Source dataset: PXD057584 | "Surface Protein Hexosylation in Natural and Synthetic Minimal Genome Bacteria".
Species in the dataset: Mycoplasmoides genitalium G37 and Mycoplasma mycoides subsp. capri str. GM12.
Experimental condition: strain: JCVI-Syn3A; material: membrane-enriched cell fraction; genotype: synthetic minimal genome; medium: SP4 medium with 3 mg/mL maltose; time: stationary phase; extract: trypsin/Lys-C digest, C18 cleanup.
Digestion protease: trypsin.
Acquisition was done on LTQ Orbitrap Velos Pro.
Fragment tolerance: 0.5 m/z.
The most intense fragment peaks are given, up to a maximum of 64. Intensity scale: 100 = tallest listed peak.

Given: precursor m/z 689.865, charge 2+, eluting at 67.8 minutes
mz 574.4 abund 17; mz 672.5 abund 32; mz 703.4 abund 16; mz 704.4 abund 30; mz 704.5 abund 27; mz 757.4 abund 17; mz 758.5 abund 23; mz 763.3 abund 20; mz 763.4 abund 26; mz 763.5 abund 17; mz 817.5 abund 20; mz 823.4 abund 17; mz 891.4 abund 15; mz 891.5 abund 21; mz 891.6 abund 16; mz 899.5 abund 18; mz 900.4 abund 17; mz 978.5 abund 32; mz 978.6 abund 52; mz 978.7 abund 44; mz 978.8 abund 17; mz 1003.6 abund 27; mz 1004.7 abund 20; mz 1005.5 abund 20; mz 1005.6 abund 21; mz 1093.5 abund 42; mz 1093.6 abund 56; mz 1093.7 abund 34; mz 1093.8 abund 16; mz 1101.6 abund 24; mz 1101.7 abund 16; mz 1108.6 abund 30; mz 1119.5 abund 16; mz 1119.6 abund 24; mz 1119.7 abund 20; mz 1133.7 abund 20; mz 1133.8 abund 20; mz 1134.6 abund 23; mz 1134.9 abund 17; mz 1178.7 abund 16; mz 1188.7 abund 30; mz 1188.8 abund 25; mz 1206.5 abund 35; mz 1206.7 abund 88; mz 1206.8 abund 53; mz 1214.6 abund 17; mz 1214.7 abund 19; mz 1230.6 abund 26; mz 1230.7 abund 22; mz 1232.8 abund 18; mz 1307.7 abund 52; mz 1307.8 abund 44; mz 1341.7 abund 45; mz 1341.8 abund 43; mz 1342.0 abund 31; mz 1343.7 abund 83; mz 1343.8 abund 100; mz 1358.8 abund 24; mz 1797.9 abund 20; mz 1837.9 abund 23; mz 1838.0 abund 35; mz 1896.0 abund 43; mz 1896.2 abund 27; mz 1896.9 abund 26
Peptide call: ATLDSQNEFILK [probable]
Molecular formula: C61H99N15O21 | Theoretical neutral mass: 1377.7140 Da | Share of listed intensity explained: 20% | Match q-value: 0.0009 | From protein: Uncharacterized protein (TS59_0634, A0AAE2EHT0)
Fragment ions:
763.4,y6+
891.5,y7+
978.6,y8+
1093.6,y9+
1101.6,b10-H2O+
1119.6,b10+
1206.7,y10+
1214.7,b11-H2O+
1232.8,b11+
1307.7,y11+